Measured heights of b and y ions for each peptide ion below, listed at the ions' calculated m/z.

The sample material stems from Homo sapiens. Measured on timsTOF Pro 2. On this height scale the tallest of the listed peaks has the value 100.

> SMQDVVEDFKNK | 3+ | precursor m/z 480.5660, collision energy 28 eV
261.156	63	y2
268.663	100	y4++
389.251	33	y3
440.232	86	y7++
462.165	75	b4
489.766	49	y8++
536.319	22	y4
561.234	44	b5
611.309	89	y10++
651.346	74	y5
780.389	78	y6
789.345	6	b7
879.457	59	y7
978.525	33	y8
1093.552	31	y9

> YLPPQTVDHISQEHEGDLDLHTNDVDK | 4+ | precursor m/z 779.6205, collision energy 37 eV
277.155	39	b2
361.208	33	y3
374.207	30	b3
414.696	56	y7++
471.238	100	y8++
528.751	47	y9++
585.293	43	y10++
590.278	22	y5
599.319	14	b5
671.318	44	y12++
691.326	25	y6
700.366	10	b6
735.839	45	y13++
804.368	46	y14++
828.385	56	y7
868.890	46	y15++
941.469	33	y8
976.435	25	y17++
1056.496	27	y9
1144.545	39	b20++
1159.020	52	y20++

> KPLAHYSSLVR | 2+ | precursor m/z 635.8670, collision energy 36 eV
410.276	35	b4
474.303	56	y4
561.336	40	y5
710.398	86	b6
724.399	100	y6
797.430	81	b7
861.458	84	y7
932.495	63	y8
1045.579	45	y9
1142.632	28	y10

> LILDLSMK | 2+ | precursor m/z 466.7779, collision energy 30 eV
278.153	9	y2
365.185	15	y3
455.286	8	b4
478.269	63	y4
593.296	9	y5
706.380	100	y6
819.464	43	y7

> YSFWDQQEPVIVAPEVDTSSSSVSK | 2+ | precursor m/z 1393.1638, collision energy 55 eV
507.277	100	y5
782.389	86	y8
955.394	52	b7
996.484	45	y10
1222.580	28	y12
1293.617	35	y13
1393.642	90	b11
1563.748	10	b13

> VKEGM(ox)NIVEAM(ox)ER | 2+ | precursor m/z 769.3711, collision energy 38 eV
228.171	64	b2
357.213	28	b3
522.234	100	y4
750.345	26	y6
788.397	38	b7
863.429	14	y7
1181.529	54	y10

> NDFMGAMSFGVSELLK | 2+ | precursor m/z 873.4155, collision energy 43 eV
230.077	40	b2
373.281	24	y3
377.146	37	b3
502.324	23	y4
508.186	44	b4
565.208	31	b5
589.356	48	y5
636.245	63	b6
688.424	30	y6
745.445	36	y7
767.285	38	b7
854.317	4	b8
892.514	100	y8
979.546	36	y9
1001.386	26	b9
1110.586	36	y10
1181.623	30	y11
1238.645	63	y12
1369.685	30	y13
1599.718	4	b15
1631.781	21	y15